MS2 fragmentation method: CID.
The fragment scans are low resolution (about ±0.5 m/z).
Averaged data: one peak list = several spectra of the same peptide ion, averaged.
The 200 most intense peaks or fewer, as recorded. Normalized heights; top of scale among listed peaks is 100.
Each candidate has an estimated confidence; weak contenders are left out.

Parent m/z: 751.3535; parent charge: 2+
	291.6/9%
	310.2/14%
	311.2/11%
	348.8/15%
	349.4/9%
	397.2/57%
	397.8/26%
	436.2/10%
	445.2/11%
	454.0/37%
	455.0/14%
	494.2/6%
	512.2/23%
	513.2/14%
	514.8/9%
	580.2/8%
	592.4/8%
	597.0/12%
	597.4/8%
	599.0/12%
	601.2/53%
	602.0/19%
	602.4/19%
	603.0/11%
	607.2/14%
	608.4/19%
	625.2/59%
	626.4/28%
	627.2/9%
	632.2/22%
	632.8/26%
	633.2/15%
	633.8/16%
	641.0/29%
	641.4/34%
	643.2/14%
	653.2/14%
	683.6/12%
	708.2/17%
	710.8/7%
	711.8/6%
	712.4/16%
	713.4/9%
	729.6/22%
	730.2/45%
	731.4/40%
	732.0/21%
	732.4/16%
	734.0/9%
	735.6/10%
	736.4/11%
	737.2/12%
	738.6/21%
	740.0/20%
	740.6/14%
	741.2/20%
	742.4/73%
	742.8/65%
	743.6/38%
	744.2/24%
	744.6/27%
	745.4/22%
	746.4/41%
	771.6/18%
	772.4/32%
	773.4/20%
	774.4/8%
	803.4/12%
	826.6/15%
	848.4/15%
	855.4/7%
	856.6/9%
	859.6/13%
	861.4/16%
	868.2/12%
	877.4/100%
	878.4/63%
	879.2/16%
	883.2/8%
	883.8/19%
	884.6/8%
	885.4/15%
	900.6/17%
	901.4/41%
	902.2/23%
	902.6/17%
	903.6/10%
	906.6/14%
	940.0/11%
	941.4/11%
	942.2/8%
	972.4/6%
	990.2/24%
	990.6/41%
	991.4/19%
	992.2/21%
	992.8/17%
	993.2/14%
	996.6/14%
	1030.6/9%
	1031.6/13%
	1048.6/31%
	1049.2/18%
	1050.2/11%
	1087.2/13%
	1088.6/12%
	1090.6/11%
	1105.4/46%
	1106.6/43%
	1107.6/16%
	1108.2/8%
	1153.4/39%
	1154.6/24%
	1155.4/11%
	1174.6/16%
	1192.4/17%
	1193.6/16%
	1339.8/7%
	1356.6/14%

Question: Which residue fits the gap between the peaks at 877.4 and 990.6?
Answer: For a gap of 113.2, the match is leucine or isoleucine (L/I), with residue mass 113.1.

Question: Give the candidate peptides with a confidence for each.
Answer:
1. GYQYLFEFGSYK, probability 99%

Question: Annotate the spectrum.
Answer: y2 = 310.2; y3 = 397.2; y4 = 454.0; y5 = 601.2; y6 = 730.2; y7 = 877.4; y8 = 990.6; y9 = 1153.4; y10++ = 641.4; b4 = 512.2; b5 = 625.2; b6 = 772.4; b7 = 901.4; b8 = 1048.6; b9 = 1105.4; b10 = 1192.4; y4-H2O = 436.2; y8-H2O = 972.4; b4-H2O = 494.2; b5-H2O = 607.2; a5 = 597.4; p-H2O++ = 742.4; y4 iso1 = 455.0; b6 iso1 = 773.4; y7 iso1 = 878.4; y8 iso1 = 991.4; y9 iso1 = 1154.6; b10 iso1 = 1193.6

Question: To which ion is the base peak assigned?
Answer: The peak at m/z 877.4 comes from y7, that is, the last 7 residues (FEFGSYK), charge 1+.

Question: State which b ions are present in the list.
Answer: b4, b5, b6, b7, b8, b9 and b10.